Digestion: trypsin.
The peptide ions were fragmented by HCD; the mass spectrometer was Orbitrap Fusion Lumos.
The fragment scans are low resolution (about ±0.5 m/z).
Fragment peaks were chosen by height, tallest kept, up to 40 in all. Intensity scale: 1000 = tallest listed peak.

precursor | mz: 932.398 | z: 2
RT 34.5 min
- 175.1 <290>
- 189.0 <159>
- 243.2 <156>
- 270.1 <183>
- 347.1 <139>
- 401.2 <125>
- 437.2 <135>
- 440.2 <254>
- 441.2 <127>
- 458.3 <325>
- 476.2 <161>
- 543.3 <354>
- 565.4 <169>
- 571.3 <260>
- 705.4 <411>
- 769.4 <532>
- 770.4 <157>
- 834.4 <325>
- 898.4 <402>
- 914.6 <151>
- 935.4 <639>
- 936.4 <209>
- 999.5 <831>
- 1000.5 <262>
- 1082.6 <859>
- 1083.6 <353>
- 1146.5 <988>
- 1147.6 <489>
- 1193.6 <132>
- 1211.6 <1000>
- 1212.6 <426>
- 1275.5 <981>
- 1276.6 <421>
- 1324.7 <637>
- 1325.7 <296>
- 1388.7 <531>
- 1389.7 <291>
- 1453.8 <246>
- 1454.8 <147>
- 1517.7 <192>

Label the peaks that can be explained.
175.1 y1, 437.2 y3, 565.4 y4, 769.4 y6, 898.4 y7, 999.5 y8, 1146.5 y9, 1275.5 y10, 1388.7 y11, 1517.7 y12, 189.0 b2, 347.1 b4, 476.2 b5, 458.3 b5-H2O, 571.3 b6-H2O, 770.4 y6 M+1, 1000.5 y8 M+1, 1147.6 y9 M+1, 1276.6 y10 M+1, 1389.7 y11 M+1

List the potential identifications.
1. GMGTELEFTEGM(+15.99)QFDR (almost certain)